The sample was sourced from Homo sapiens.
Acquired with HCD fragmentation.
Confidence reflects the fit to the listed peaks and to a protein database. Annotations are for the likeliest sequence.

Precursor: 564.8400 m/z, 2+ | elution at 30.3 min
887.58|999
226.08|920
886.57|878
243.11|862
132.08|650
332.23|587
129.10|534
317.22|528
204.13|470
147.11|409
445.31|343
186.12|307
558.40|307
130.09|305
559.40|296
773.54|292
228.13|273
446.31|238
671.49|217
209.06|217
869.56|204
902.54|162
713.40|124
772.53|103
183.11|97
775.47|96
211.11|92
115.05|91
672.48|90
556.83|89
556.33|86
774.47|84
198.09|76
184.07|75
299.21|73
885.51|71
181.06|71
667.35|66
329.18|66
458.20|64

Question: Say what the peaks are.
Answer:
226.08	b_2-NH3
886.57	y_8
243.11	b_2
332.23	y_3
129.10	y_1-H2O
147.11	y_1
445.31	y_4
186.12	internal-GK
558.40	y_5
130.09	y_1-NH3
671.49	y_6
869.56	y_8-NH3
772.53	y_7
556.83	parent-NH3++ isotope
556.33	parent-NH3++
299.21	internal-LGK
667.35	b_6-NH3
329.18	internal-NTL
458.20	b_4

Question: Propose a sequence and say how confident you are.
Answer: NQNTLLLGKK (near certain, 98%)

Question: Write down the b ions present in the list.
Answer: b2 and b4.

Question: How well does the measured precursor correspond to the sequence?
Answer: The m/z calculates to 564.8404, so the error is -0.7 ppm.

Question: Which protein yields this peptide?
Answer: Alpha/beta-tubulin-N-acetyltransferase 9 (NAT9, Q9BTE0), residues 4 to 13.